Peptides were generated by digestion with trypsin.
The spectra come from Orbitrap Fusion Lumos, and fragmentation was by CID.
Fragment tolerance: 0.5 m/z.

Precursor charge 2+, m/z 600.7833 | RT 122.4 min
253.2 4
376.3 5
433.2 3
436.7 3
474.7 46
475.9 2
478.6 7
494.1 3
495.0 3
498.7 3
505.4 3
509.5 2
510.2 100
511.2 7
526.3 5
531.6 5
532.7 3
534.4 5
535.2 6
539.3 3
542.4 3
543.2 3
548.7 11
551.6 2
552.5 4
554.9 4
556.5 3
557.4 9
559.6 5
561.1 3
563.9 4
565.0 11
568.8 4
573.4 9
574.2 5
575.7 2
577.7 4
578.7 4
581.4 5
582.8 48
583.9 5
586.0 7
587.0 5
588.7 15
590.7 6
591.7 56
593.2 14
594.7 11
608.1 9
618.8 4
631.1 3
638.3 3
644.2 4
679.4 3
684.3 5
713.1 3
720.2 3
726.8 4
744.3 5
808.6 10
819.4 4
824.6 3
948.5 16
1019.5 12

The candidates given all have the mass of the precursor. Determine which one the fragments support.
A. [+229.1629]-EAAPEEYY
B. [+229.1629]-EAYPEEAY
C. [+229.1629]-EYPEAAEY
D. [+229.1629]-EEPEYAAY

Candidate B, [+229.1629]-EAYPEEAY. Matched b and y ions per candidate: 1 for A, 7 for B, 3 for C and 4 for D.

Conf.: high, 98%
Fragment ions: prec-H2O++ (591.7), b(6) (948.5), b(3) (593.2), b(7) (1019.5), y(5) (608.1), b(5) (819.4), y(2) (253.2)